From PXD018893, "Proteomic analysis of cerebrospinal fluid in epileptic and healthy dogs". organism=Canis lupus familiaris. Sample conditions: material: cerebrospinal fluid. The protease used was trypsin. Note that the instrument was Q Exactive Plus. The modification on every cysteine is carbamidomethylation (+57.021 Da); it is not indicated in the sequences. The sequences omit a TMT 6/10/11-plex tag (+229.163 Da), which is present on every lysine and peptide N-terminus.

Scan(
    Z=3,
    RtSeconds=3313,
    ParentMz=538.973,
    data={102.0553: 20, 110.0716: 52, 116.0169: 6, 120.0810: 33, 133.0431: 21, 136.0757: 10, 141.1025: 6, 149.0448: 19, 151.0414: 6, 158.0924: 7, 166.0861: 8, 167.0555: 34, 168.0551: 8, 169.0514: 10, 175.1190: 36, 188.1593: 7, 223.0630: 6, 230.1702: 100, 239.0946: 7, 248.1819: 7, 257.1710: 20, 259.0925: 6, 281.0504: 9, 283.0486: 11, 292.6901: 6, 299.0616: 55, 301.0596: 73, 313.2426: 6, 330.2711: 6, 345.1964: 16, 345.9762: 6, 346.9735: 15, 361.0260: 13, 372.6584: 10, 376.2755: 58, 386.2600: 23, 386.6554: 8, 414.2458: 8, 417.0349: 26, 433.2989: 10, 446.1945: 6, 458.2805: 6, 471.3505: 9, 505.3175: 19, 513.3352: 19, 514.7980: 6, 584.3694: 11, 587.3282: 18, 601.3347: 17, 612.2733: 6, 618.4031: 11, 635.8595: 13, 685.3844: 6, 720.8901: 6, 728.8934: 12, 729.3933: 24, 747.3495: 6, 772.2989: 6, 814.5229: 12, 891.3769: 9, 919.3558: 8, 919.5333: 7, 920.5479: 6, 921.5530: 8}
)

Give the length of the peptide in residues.
The peptide is 10 residues long.

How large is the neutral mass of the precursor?
In daltons, 1613.897, from (m/z − 1.00728) × 3.

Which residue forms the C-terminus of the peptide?
Arginine (R).

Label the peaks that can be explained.
102.0553 → Imm-E
133.0431 → Imm-C(cam)
158.0924 → y1-NH3
175.1190 → y1
230.1702 → whole tag
345.1964 → b1
386.2600 → y5++
414.2458 → y4
458.2805 → b2
514.7980 → y7++
587.3282 → b3
601.3347 → b6++
635.8595 → y9++
685.3844 → b8++
720.8901 → b9++
747.3495 → b4

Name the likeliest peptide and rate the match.
DLECPKPAAR
Estimated confidence: 99%
Alternative assignments: none in contention

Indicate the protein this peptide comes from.
Complement C3 (C3, A0A8C0NYP3), residues 707 to 716.

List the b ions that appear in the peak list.
b1, b2, b3, b4, b6, b8 and b9.